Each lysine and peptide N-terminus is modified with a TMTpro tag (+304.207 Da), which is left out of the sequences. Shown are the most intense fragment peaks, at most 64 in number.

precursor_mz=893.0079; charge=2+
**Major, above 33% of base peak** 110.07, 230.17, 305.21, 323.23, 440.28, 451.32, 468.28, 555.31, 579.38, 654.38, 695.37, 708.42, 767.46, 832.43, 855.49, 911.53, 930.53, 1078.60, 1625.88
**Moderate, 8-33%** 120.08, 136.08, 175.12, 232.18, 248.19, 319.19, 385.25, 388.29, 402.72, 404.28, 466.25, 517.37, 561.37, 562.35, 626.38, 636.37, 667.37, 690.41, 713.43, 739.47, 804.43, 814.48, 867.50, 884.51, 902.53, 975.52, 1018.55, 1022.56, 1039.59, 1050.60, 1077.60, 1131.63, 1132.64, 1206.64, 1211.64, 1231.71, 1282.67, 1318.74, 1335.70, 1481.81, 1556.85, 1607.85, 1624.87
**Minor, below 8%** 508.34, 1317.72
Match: YSVLYFEQK (0.99)
Calculated monoisotopic mass: 1784.0006 Da; Precursor mass error: +0.4 ppm; Share of listed intensity explained: 49%; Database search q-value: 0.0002; Observed mass: 1784.001 Da; Residues the ladder does not order: none
What each peak is: 120.08: imm. F, 136.08: imm. Y, 305.21: intact tag, 440.28: a1, 451.32: y1, 468.28: b1, 555.31: b2, 561.37: y2-H2O, 562.35: y2-NH3, 579.38: y2, 626.38: a3, 636.37: b3-H2O, 654.38: b3, 690.41: y3-H2O, 708.42: y3, 739.47: a4, 767.46: b4, 855.49: y4, 902.53: a5, 930.53: b5, 1018.55: y5, 1077.60: b6, 1131.63: y6, 1206.64: b7

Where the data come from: Sampled organism(s): Mus musculus. Tissue pulverised in liquid nitrogen; whole-tissue lysate in Laemmli buffer or low-soluble fraction after SDS/water washes; S-Trap trypsin digestion, TMT16plex labelling, high-pH RP fractionation; nano-LC C18 on Orbitrap Fusion Lumos, positive DDA. Recorded for this sample: strain: C57BL/6J; genotype: wild type; mixed in run: ages 6, 15, 24 and 30 months. Enzyme: trypsin. Instrument = Orbitrap Fusion Lumos.